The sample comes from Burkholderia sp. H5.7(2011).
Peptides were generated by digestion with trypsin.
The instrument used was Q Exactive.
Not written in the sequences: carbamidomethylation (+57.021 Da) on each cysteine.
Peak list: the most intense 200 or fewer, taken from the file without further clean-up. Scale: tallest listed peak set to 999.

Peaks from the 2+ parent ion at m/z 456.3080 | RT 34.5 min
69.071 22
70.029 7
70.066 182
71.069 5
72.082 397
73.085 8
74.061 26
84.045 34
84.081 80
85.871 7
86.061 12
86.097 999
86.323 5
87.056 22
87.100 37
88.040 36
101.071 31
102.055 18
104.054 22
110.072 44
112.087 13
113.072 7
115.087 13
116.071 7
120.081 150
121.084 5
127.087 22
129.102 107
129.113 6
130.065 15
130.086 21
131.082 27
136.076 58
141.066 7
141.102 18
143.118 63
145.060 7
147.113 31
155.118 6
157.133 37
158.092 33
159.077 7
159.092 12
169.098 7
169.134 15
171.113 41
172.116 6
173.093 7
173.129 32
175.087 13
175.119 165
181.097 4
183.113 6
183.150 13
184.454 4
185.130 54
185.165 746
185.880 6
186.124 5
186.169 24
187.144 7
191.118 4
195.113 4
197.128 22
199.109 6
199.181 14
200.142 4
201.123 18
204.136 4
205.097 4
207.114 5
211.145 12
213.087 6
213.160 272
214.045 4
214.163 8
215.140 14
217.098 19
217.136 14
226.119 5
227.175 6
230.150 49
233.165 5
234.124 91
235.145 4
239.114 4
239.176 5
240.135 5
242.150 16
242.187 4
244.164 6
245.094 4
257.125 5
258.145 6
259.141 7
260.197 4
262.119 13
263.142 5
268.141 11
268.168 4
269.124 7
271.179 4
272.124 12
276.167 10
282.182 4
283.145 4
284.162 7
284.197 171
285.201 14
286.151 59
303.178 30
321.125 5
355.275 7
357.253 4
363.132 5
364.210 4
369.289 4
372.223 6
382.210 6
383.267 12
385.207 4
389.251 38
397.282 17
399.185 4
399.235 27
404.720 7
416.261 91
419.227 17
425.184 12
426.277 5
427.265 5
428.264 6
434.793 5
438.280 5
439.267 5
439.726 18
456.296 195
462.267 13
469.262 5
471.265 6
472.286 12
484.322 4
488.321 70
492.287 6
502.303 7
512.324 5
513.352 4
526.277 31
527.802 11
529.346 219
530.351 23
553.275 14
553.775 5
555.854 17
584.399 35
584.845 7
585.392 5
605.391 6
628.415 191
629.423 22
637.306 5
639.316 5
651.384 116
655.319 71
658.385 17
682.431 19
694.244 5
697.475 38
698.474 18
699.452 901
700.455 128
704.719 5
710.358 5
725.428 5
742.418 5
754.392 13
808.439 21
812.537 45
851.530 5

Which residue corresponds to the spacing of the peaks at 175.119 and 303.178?
Peak-to-peak difference 128.059; matches glutamine (Q), residue mass 128.059.

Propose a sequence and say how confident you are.
VIAVLIQR (0.99)

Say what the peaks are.
86.097 immonium L/I | 699.452 y6 | 185.165 a2 | 72.082 immonium V | 213.160 b2 | 529.346 y4 | 628.415 y5 | 284.197 b3 | 175.119 y1 | 700.455 y6 isotope | 416.261 y3 | 143.118 internal-AV-CO | 286.151 y2-NH3 | 185.130 internal-IA | 812.537 y7 | 171.113 internal-AV | 157.133 internal-IA-CO | 87.100 immonium L/I isotope | 84.045 immonium Q-NH3 | 158.092 y1-NH3 | 101.071 immonium Q | 303.178 y2 | 399.235 y3-NH3 | 186.169 a2 isotope | 530.351 y4 isotope | 629.423 y5 isotope | 682.431 y6-NH3 | 397.282 internal-IAVL | 242.150 internal-IQ | 199.181 internal-LI-CO | 285.201 b3 isotope | 112.087 immonium R-NH3 | 383.267 b4 | 73.085 immonium V isotope | 214.163 b2 isotope | 227.175 internal-LI | 172.116 internal-AV isotope | 129.113 immonium R | 512.324 y4-NH3